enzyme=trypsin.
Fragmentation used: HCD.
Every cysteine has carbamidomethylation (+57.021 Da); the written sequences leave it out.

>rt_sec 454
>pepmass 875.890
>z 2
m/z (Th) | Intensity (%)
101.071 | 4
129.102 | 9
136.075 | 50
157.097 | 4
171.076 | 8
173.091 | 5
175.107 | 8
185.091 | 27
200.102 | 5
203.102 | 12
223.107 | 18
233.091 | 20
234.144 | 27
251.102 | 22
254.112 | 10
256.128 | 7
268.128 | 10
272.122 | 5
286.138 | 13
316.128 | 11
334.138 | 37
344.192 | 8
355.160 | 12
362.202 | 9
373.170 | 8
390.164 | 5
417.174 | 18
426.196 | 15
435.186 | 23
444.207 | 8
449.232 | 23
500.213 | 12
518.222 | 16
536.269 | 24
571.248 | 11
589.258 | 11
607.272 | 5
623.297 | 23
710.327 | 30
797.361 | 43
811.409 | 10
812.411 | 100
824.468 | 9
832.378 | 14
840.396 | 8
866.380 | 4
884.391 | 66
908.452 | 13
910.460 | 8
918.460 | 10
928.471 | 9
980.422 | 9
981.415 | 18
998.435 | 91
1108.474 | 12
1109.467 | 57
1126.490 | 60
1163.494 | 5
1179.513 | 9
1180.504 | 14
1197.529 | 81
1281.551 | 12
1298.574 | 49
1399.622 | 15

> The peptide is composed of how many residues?
The peptide has 17 residues.

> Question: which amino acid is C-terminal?
Lysine (K)

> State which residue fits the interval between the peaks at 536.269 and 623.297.
Subtraction gives 87.028, which matches the residue mass of serine (S) (87.032).

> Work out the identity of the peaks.
y2 (234.14), y3 (362.20), y4 (449.23), y5 (536.27), y6 (623.30), y7 (710.33), y8 (797.36), y9 (884.39), y10 (998.44), y11 (1126.49), y12 (1197.53), y13 (1298.57), y14 (1399.62), b2 (251.10), y1-18 (129.10), y3-18 (344.19), y9-18 (866.38), y10-18 (980.42), y10-17 (981.42), y11-18 (1108.47), y11-17 (1109.47), y12-18 (1179.51), y12-17 (1180.50), y13-17 (1281.55), b2-18 (233.09), b3-18 (334.14), b4-18 (435.19), b6-18 (607.27), a2 (223.11), int TA (173.09), int TT-28 (175.11), int TT-18 (185.09), int AQ (200.10), int TT (203.10), int QNSS (417.17), imm Q (101.07), imm Y (136.08)

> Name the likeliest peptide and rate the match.
YSTTTAQNSSSSSSQSK
Confidence: 0.99
Runners-up: none

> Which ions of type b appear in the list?
b2.